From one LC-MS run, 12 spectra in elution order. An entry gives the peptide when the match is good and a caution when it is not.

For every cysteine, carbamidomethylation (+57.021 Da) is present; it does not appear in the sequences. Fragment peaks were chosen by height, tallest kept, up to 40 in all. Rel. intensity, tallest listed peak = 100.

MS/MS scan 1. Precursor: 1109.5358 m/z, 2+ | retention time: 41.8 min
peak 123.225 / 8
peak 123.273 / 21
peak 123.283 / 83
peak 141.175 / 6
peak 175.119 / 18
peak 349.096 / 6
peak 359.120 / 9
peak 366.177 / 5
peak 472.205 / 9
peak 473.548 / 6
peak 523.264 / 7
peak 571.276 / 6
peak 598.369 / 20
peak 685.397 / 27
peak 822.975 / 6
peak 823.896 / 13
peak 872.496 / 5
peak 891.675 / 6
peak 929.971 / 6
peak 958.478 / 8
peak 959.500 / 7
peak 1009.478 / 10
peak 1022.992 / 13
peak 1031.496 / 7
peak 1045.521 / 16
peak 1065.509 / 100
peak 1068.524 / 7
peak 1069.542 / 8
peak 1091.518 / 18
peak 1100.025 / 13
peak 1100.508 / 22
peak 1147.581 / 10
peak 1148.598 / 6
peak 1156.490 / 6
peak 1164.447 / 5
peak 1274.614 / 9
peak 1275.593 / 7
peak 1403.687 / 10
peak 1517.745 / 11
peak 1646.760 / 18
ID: GDADLVEN[Deamidated]GAQTSSADSPPTKR selected as M+1 (75%) or GDADLVENGAQ[Deamidated]TSSADSPPTKR selected as M+1 (15%)
Fragment assignments under the best match: 175.119: y_1, 598.369: y_5, 685.397: y_6, 958.478: y_9, 1045.521: y_10, 1274.614: y_12, 1517.745: y_15, 1646.760: y_16, 823.896: y_16++, 929.971: y_18++, 1022.992: y_20++, 359.120: b_4, 472.205: b_5, 571.276: b_6, 1100.025: parent-H2O++, 1100.508: parent-NH3++

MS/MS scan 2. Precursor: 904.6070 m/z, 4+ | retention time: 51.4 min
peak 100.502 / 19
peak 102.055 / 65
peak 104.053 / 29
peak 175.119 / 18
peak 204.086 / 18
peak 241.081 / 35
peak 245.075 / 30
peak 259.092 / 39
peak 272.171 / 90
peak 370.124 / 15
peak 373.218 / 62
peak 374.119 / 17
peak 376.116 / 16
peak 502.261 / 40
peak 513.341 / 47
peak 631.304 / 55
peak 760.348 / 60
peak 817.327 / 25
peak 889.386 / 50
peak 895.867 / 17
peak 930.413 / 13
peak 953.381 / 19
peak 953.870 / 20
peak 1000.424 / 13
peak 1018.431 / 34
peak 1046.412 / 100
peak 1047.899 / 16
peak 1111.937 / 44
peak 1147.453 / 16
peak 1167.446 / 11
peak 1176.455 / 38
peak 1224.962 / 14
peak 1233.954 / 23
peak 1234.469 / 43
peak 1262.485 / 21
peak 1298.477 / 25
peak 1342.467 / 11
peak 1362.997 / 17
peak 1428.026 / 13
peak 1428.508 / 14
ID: KEQGGSDDISEDEDREDGEMEDEEEEEETPR selected as M+2 (99%)
Fragment assignments: 175.119: y_1, 272.171: y_2, 373.218: y_3, 502.261: y_4, 631.304: y_5, 760.348: y_6, 889.386: y_7, 1018.431: y_8, 1262.485: y_10, 1234.469: y_20++, 817.327: b_8, 930.413: b_9, 895.867: b_16++, 953.381: b_17++, 1046.412: b_19++, 1111.937: b_20++, 1176.455: b_21++, 1233.954: b_22++, 1298.477: b_23++, 1362.997: b_24++, 1000.424: b_10-NH3, 1167.446: b_21-H2O++, 1224.962: b_22-H2O++, 241.081: int EE-H2O, 245.075: int ED, 259.092: int EE, 374.119: int EDE, 376.116: int MED, 102.055: Imm-E, 104.053: Imm-M

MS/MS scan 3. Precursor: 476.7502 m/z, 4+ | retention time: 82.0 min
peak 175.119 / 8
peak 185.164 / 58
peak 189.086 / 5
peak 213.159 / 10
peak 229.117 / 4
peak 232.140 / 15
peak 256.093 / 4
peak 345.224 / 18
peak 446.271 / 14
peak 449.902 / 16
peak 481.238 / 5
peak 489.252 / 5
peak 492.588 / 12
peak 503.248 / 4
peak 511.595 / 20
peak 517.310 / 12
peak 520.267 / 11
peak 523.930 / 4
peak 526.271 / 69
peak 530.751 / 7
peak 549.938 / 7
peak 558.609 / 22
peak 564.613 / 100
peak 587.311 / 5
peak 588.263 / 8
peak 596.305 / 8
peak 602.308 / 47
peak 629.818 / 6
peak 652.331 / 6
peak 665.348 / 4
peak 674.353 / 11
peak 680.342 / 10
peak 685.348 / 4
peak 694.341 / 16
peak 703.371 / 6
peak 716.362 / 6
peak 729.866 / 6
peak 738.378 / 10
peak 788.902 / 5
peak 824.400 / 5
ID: VIDTGAPLTVPVGEATLGR, carrying a calcium ion in place of two protons (+37.947 Da) at an undetermined site (90%)
Fragment assignments: 175.119: y_1, 232.140: y_2, 345.224: y_3, 446.271: y_4, 517.310: y_5, 674.353: y_13++, 738.378: y_15++, 788.902: y_16++, 213.159: b_2, 665.348: y_13-H2O++, 729.866: y_15-NH3++, 185.164: a_2

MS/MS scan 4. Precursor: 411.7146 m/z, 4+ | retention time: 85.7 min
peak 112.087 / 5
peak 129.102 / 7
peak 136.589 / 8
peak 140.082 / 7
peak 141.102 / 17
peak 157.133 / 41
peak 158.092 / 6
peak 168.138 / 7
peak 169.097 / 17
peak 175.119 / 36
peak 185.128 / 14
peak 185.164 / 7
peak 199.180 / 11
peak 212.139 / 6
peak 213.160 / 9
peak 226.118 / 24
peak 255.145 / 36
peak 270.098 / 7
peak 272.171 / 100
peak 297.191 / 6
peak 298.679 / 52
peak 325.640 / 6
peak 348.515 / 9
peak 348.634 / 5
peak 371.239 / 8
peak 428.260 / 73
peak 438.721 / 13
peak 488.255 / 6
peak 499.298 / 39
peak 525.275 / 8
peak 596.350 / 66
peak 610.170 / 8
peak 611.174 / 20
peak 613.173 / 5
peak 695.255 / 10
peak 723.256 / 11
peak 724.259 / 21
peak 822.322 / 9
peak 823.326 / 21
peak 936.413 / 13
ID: ALEGADIVIIPAGVPR plus an iron(III) ion in place of three protons (+52.911 Da), site not determined (45%) or ALEGADLVIIPAGVPR with an iron(III) ion in place of three protons (+52.911 Da); the site is not settled (45%)
The I/L forms fit the peaks equally well.
Fragment assignments under the best match: 175.119: y_1, 272.171: y_2, 136.589: y_2++, 371.239: y_3, 428.260: y_4, 499.298: y_5, 596.350: y_6, 298.679: y_6++, 185.128: b_2, 610.170: b_6, 723.256: b_7, 822.322: b_8, 158.092: y_1-NH3, 255.145: y_2-NH3, 157.133: a_2, 695.255: a_7, 141.102: int PA-CO, 169.097: int PA, 185.164: int IV-CO, 213.160: int IV, 226.118: int PAG, 112.087: Imm-R-NH3

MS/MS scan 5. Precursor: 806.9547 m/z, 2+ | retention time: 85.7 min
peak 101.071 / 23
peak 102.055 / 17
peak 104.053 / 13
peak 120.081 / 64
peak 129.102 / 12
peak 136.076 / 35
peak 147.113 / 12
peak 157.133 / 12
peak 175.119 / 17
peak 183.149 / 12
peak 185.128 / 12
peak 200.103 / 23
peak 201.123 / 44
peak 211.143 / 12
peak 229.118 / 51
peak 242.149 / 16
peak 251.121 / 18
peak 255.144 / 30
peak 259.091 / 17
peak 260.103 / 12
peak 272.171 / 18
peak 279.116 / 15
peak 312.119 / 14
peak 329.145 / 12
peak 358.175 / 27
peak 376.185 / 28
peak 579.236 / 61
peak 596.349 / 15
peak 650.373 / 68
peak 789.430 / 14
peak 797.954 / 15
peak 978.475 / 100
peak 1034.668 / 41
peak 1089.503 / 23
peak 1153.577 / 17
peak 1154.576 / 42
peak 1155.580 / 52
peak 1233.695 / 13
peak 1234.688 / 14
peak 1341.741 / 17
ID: ALEGADIVIIPAGVPR plus a sodium ion in place of a proton (+21.982 Da), site not determined (20%) or ALEGADLVIIPAGVPR, carrying a sodium ion in place of a proton (+21.982 Da) at an undetermined site (20%)
The I/L forms fit the peaks equally well.
Fragment assignments under the best match: 175.119: y_1, 272.171: y_2, 596.349: y_6, 1034.668: y_10, 185.128: b_2, 579.236: b_6, 1341.741: b_14, 255.144: y_2-NH3, 157.133: a_2, 797.954: parent-H2O++

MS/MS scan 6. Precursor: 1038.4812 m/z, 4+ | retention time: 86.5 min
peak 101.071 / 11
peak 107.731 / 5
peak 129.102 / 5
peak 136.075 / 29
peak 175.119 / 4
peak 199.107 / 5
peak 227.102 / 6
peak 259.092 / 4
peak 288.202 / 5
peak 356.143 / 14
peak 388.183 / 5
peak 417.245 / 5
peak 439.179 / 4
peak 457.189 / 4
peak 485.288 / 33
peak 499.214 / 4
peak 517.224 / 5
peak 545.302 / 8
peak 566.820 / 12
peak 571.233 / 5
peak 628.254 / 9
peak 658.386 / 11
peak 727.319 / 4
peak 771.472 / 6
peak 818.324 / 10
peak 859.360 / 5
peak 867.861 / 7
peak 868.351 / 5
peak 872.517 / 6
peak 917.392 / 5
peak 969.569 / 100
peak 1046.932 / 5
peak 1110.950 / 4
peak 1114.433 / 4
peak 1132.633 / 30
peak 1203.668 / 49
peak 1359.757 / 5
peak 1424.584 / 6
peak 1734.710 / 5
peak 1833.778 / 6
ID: ASQTETEEDEEEKEVVEEEPEETNGVAYPTLLQELR selected as M+1 (90%) or ASQTETEEDEEEKEVVEEEPEETN[Deamidated]GVAYPTLLQELR (10%)
Deamidation and a 13C precursor both add about 1 Da.
Fragment assignments under the best match: 175.119: y_1, 288.202: y_2, 417.245: y_3, 545.302: y_4, 658.386: y_5, 771.472: y_6, 872.517: y_7, 969.569: y_8, 485.288: y_8++, 1132.633: y_9, 566.820: y_9++, 1203.668: y_10, 1359.757: y_12, 388.183: b_4, 517.224: b_5, 818.324: b_14++, 1734.710: b_15, 867.861: b_15++, 1833.778: b_16, 917.392: b_16++, 1110.950: b_19++, 1424.584: b_25++, 499.214: b_5-H2O, 199.107: int PT, 227.102: int EP, 259.092: int EE, 356.143: int EEP, 457.189: int PEET, 571.233: int PEETN, 628.254: int PEETNG, 101.071: Imm-Q, 136.075: Imm-Y

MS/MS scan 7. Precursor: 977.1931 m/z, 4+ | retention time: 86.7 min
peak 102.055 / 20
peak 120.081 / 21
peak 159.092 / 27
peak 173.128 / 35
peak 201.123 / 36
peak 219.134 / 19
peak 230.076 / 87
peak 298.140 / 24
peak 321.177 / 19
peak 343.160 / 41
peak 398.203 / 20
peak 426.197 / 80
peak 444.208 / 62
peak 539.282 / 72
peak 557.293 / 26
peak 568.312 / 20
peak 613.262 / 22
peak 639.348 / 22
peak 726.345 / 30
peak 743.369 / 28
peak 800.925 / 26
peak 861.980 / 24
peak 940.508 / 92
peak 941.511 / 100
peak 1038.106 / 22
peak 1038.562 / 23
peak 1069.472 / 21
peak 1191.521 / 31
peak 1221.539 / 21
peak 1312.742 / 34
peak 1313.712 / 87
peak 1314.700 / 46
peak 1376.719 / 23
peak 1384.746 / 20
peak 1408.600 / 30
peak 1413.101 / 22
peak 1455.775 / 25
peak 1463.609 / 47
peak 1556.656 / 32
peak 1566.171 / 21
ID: DNLTLWTSDLQEDGGEDQPKGDDAVRAEEGEVESIS selected as M+1 (60%)
Fragment assignments: 219.134: y_2, 230.076: b_2, 343.160: b_3, 444.208: b_4, 557.293: b_5, 743.369: b_6, 201.123: y_2-H2O, 426.197: b_4-H2O, 539.282: b_5-H2O, 726.345: b_6-NH3, 398.203: int PKGD, 102.055: Imm-E, 159.092: Imm-W

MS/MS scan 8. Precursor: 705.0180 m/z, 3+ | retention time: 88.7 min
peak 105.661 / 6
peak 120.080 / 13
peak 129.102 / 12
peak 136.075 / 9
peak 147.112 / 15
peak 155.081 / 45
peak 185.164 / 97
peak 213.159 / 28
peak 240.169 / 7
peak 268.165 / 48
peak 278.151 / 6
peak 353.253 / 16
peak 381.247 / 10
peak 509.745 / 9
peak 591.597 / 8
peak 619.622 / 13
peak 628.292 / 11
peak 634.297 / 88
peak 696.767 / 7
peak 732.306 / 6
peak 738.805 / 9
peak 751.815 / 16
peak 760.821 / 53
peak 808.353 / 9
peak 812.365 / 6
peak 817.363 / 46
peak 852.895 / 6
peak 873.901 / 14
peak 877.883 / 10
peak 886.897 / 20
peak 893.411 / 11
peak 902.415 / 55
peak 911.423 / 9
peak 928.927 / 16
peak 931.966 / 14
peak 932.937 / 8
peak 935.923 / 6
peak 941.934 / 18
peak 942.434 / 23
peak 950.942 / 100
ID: VLPGLIGGSADLASSNMTLMK and a calcium ion in place of two protons (+37.947 Da), position not fixed by the fragments (40%)
Fragment assignments: 147.112: y_1, 278.151: y_2, 911.423: y_8, 732.306: y_14++, 760.821: y_15++, 817.363: y_16++, 873.901: y_17++, 902.415: y_18++, 950.942: y_19++, 634.297: y_19+++, 213.159: b_2, 129.102: y_1-H2O, 893.411: y_8-H2O, 751.815: y_15-H2O++, 808.353: y_16-H2O++, 941.934: y_19-H2O++, 942.434: y_19-NH3++, 185.164: a_2, 155.081: int PG, 268.165: int LPG, 381.247: int LPGL

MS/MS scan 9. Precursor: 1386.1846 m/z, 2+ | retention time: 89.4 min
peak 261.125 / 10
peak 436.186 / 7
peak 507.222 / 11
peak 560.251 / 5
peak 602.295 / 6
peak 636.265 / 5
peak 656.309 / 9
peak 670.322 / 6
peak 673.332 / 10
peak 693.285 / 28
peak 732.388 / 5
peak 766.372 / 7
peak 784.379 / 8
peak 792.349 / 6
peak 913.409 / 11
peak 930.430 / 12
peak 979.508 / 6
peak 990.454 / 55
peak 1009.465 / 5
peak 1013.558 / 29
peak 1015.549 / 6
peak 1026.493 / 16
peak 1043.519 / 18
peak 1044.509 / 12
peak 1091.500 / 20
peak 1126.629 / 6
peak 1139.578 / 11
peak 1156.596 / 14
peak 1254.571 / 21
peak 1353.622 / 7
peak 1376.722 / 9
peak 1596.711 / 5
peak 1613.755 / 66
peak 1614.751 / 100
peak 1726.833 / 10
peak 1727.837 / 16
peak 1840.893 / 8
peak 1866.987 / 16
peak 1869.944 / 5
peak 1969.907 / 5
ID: LM[Oxidation]INNAQELLPYVYTPTVGEACEK selected as M+2 (99%)
Fragment assignments: 436.186: y_3, 507.222: y_4, 636.265: y_5, 693.285: y_6, 792.349: y_7, 990.454: y_9, 1091.500: y_10, 1254.571: y_11, 1353.622: y_12, 1613.755: y_14, 1726.833: y_15, 261.125: b_2, 602.295: b_5, 673.332: b_6, 930.430: b_8, 1043.519: b_9, 1156.596: b_10, 1596.711: y_14-NH3, 656.309: b_6-NH3, 913.409: b_8-NH3, 1026.493: b_9-NH3, 1139.578: b_10-NH3, 1614.751: y_14 13C, 1727.837: y_15 13C

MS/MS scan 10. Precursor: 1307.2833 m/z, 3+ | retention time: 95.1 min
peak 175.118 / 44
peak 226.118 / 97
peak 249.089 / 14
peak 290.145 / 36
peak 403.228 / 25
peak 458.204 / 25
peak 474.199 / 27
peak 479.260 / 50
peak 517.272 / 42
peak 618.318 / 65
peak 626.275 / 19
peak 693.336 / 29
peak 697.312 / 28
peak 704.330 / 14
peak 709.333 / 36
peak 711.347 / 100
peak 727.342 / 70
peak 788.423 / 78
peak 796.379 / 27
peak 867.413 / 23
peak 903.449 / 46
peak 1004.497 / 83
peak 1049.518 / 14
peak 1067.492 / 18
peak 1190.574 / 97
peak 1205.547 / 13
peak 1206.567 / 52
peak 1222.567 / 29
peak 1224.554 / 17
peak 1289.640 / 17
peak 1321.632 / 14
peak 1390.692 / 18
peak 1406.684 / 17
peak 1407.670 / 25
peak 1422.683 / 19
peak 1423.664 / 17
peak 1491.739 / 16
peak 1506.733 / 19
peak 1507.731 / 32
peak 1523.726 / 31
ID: MTPQPGVPAEEAGAAVAAESSTGTWTTVW[Dioxidation]TDGLTNLDR (20%) or MTPQPGVPAEEAGAAVAAESSTGTW[Dioxidation]TTVWTDGLTNLDR (15%)
The doubt is over which residue is modified.
Fragment assignments under the best match: 175.118: y_1, 290.145: y_2, 403.228: y_3, 517.272: y_4, 618.318: y_5, 788.423: y_7, 903.449: y_8, 1004.497: y_9, 1222.567: y_10, 1321.632: y_11, 1422.683: y_12, 1523.726: y_13, 458.204: b_4, 711.347: b_7, 1506.733: b_16, 1205.547: y_10-NH3, 693.336: b_7-H2O, 226.118: int PQ, 479.260: int PQPGV, 1507.731: b_16 13C

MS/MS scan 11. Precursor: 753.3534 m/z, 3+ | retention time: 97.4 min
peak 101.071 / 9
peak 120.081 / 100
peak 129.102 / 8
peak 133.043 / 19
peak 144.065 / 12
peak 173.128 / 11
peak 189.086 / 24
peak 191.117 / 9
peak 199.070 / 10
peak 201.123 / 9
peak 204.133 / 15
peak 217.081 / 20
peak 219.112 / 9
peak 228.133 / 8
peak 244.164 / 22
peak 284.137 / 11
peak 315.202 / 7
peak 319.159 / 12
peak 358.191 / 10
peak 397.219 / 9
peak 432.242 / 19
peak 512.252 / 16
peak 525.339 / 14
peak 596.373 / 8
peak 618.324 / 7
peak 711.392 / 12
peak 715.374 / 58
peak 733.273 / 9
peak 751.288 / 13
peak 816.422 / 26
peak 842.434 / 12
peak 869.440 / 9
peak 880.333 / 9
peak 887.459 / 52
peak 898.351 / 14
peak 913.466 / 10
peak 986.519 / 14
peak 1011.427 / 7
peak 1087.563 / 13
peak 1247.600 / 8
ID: DTN[Deamidated]GSQFFLCTVATPWLDGK (85%) or DTNGSQ[Deamidated]FFLCTVATPWLDGK (5%)
The doubt is over which residue is modified.
Fragment assignments under the best match: 204.133: y_2, 319.159: y_3, 432.242: y_4, 618.324: y_5, 715.374: y_6, 358.191: y_6++, 816.422: y_7, 887.459: y_8, 986.519: y_9, 1087.563: y_10, 1247.600: y_11, 217.081: b_2, 751.288: b_7, 898.351: b_8, 1011.427: b_9, 129.102: y_1-H2O, 869.440: y_8-H2O, 199.070: b_2-H2O, 733.273: b_7-H2O, 880.333: b_8-H2O, 189.086: a_2, 173.128: int TV-CO, 201.123: int TV, 284.137: int PW, 397.219: int PWL, 101.071: Imm-Q, 120.081: Imm-F, 133.043: Imm-C(cam)

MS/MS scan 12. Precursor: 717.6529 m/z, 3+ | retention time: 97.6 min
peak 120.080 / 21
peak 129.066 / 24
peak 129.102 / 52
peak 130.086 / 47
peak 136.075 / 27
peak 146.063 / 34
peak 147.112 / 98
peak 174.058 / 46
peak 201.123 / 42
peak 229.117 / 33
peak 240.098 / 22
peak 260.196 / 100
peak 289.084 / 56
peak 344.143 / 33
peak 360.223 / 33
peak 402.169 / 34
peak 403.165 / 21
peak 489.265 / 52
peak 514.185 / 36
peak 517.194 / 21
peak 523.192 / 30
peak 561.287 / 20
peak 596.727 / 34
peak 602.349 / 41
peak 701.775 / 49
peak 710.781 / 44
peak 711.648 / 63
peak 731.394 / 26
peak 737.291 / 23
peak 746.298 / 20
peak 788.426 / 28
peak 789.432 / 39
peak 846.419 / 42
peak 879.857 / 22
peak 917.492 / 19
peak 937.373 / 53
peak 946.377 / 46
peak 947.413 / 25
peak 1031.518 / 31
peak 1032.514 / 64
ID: EQYLNTEEFIDAVADDLK and a calcium ion in place of two protons (+37.947 Da), position not fixed by the fragments (40%)
Fragment assignments: 147.112: y_1, 260.196: y_2, 561.287: y_5, 731.394: y_7, 846.419: y_8, 129.102: y_1-H2O, 130.086: y_1-NH3, 240.098: b_2-H2O, 711.648: parent-H2O+++, 344.143: int DDL, 120.080: Imm-F, 136.075: Imm-Y

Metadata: Sample species: Marchantia polymorpha. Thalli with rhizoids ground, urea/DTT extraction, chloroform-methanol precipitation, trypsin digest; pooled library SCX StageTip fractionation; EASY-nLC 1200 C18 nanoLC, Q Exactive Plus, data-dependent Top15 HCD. Experimental condition: run type: fraction series; material: thallus with rhizoids; pooled conditions: Tak-1, Tak-2, Mpfer-1, Mpmri-1; extract: strong cation exchange fractionation; fraction: SCX fraction 5. Enzyme: trypsin. The instrument was Q Exactive Plus, and the fragmentation method was HCD.